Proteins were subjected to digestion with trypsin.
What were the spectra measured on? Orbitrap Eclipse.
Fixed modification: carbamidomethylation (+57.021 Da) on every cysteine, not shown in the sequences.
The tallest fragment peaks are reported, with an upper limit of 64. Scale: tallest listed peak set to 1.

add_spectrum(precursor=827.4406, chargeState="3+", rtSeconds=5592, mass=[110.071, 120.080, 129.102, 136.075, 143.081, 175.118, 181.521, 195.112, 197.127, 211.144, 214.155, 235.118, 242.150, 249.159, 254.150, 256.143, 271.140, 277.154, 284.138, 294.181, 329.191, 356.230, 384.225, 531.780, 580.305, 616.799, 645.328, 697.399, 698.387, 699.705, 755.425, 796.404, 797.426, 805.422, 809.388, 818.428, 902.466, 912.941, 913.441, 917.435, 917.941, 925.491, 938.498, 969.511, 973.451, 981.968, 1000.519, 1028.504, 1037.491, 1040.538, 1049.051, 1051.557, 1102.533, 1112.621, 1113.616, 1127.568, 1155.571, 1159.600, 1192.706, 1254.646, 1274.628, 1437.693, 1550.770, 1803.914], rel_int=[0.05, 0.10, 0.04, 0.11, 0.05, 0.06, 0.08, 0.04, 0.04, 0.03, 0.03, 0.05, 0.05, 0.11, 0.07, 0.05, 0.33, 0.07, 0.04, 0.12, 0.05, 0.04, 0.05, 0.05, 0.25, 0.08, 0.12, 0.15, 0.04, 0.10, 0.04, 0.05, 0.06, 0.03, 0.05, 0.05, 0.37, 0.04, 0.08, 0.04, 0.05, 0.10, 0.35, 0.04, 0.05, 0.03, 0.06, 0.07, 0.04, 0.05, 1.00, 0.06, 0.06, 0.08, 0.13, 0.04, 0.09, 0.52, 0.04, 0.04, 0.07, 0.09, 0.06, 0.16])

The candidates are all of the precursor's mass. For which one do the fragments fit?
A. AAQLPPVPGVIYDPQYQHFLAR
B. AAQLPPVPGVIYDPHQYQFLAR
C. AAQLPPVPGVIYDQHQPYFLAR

Answer: B
The b and y ion matches total 14 for A, 16 for B and 13 for C.

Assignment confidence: 99%
Marked peaks: imm H (110.071), imm F (120.080), imm Y (136.075), b2 (143.081), y1 (175.118), PP internal (195.112), PV internal (197.127), LP internal (211.144), QL-CO internal (214.155), PH internal (235.118), QL internal (242.150), IY-CO internal (249.159), VPG internal (254.150), b3 (271.140), IY internal (277.154), PPV internal (294.181), a4 (356.230), b4 (384.225), y8++ (531.780), y9++ (580.305), PGVIYD internal (645.328), y6 (797.426), y15++ (902.466), y7 (925.491), y17++ (1000.519), y18-NH3++ (1040.538), y18++ (1049.051), y9 (1159.600), y10 (1274.628), y11 (1437.693), y12 (1550.770), y15 (1803.914)